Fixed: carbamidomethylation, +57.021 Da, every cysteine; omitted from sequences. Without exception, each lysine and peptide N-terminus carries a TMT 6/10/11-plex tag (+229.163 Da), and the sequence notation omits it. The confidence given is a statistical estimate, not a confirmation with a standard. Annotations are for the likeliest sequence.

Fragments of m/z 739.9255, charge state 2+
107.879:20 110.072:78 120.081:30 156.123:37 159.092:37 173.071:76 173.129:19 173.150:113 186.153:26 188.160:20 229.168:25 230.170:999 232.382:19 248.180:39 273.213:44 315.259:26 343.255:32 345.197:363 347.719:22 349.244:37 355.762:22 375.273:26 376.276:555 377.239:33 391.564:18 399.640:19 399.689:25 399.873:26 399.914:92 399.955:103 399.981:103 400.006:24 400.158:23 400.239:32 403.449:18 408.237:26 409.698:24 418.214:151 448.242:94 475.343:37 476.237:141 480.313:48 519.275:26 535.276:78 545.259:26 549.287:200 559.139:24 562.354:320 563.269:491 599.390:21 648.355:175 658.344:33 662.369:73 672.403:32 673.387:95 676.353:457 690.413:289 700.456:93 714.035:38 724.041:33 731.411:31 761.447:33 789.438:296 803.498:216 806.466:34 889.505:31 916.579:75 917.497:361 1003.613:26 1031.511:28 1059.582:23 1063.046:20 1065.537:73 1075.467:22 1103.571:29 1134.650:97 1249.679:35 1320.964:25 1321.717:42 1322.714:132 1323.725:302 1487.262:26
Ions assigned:
mz,ion
159.092,imm. W
230.170,whole tag
345.197,b1
376.276,y1
448.242,a2
476.237,b2
535.276,a3
545.259,b3-H2O
562.354,y2
563.269,b3
648.355,a4
658.344,b4-H2O
672.403,y3-H2O
673.387,y3-NH3
676.353,b4
690.413,y3
731.411,prec-NH3 2+
761.447,a5
789.438,b5
803.498,y4
889.505,a6
916.579,y5
917.497,b6
1003.613,y6
1103.571,b7
1134.650,y7
Plausible peptides:
1. DMSIIQWK (prob. 99%)
Modified residues: only the fixed ones | Chemical formula: C62[13C]8H113N13[15N]2O17S | Monoisotopic mass: 1477.8369 Da | Intensity explained: 66% | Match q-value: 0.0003 | Source protein: Echinoderm microtubule-associated protein-like 4 (Eml4, A0A0G2K2Z0) | Residues: 867-874 | Protein's organism: Rattus norvegicus | Stretches of unproven order: none

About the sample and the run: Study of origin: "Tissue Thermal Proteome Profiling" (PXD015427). Organism: Rattus norvegicus. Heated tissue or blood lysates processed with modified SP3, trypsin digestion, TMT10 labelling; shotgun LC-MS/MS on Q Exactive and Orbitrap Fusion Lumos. Cleavage enzyme: trypsin. Fragmentation = HCD.